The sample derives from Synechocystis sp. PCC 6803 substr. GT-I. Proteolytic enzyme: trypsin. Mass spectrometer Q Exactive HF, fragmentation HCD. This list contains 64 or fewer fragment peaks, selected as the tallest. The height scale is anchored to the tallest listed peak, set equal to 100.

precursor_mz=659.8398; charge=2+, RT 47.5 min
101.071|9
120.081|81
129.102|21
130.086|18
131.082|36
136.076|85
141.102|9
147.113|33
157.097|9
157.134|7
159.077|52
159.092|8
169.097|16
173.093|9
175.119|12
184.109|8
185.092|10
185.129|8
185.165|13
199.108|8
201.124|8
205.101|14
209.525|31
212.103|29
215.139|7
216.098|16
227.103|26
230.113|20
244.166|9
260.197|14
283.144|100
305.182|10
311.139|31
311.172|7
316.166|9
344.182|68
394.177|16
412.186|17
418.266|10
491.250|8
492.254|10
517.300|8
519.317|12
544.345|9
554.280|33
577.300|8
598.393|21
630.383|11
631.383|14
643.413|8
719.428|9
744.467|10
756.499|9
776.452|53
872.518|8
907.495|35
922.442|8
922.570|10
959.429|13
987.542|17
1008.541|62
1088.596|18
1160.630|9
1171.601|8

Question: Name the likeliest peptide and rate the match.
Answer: FYTMGSLTLGTK (99%)

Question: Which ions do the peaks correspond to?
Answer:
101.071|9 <none>
120.081|81 <imm. F>
129.102|21 <y1-H2O>
130.086|18 <y1-NH3>
131.082|36 <internal GT-CO>
136.076|85 <imm. Y>
141.102|9 <none>
147.113|33 <y1>
157.097|9 <none>
157.134|7 <none>
159.077|52 <internal GT>
159.092|8 <none>
169.097|16 <none>
173.093|9 <none>
175.119|12 <none>
184.109|8 <none>
185.092|10 <none>
185.129|8 <none>
185.165|13 <none>
199.108|8 <none>
201.124|8 <internal SL>
205.101|14 <none>
209.525|31 <none>
212.103|29 <none>
215.139|7 <internal LT>
216.098|16 <none>
227.103|26 <none>
230.113|20 <none>
244.166|9 <none>
260.197|14 <none>
283.144|100 <a2>
305.182|10 <y3>
311.139|31 <b2>
311.172|7 <none>
316.166|9 <none>
344.182|68 <none>
394.177|16 <b3-H2O>
412.186|17 <b3>
418.266|10 <y4>
491.250|8 <none>
492.254|10 <none>
517.300|8 <none>
519.317|12 <y5>
544.345|9 <none>
554.280|33 <none>
577.300|8 <y11-H2O²⁺>
598.393|21 <none>
630.383|11 <none>
631.383|14 <none>
643.413|8 <none>
719.428|9 <y7>
744.467|10 <none>
756.499|9 <none>
776.452|53 <y8>
872.518|8 <none>
907.495|35 <y9>
922.442|8 <none>
922.570|10 <none>
959.429|13 <none>
987.542|17 <none>
1008.541|62 <y10>
1088.596|18 <none>
1160.630|9 <none>
1171.601|8 <y11>

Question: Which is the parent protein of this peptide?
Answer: Slr1613 protein (slr1613, P72891), residues 79 to 90.

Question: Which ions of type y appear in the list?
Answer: y1, y3, y4, y5, y7, y8, y9, y10 and y11.

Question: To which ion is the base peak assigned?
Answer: The signal at m/z 283.144 is annotated a2: the first 2 residues (FY), charge 1+, minus CO.

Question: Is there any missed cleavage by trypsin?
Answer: Zero missed sites.